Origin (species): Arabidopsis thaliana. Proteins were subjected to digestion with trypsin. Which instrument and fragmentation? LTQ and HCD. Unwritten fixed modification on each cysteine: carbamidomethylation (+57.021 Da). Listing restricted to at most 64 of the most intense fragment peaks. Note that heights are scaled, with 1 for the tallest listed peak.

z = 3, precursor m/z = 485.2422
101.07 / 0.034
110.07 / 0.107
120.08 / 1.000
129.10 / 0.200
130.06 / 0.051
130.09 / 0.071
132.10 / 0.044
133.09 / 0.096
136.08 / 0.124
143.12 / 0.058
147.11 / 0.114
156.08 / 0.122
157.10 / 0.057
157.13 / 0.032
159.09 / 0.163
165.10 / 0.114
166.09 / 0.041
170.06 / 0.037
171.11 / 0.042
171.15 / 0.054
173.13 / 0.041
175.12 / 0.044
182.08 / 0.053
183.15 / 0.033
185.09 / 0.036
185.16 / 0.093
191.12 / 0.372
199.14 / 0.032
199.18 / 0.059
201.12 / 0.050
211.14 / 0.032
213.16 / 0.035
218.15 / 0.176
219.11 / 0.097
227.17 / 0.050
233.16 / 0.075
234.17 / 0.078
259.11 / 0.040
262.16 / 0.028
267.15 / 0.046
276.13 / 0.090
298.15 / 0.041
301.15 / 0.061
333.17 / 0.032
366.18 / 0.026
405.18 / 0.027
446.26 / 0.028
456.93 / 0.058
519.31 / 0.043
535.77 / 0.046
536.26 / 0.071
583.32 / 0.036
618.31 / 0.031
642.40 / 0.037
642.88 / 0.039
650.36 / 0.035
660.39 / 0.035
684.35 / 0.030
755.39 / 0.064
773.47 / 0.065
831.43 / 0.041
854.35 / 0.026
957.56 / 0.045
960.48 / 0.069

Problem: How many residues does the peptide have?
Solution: Peptide length = 12 residues.

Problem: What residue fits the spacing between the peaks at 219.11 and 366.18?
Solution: For a gap of 147.07, the match is phenylalanine (F), with residue mass 147.07.

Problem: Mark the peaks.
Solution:
147.11: y1 +K
218.15: y2 +A
333.17: y3 +D
446.26: y4 +L
583.32: y5 +H
831.43: y7 +FT
960.48: y8 +E
618.31: y10(2+) +FQ
219.11: b2 +AF
366.18: b3 +F
129.10: y1-18
130.09: y1-17
201.12: y2-17
535.77: y9-18(2+)
536.26: y9-17(2+)
191.12: a2
276.13: int(FQ)
405.18: int(FQE)
101.07: imm(Q)
110.07: imm(H)
120.08: imm(F)

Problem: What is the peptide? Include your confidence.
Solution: AFFQEFTHLDAK
Chance of being right: 0.99

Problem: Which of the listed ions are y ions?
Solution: y1, y2, y3, y4, y5, y7, y8 and y10.

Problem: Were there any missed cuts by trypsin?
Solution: It has none.

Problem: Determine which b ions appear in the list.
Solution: b2 and b3.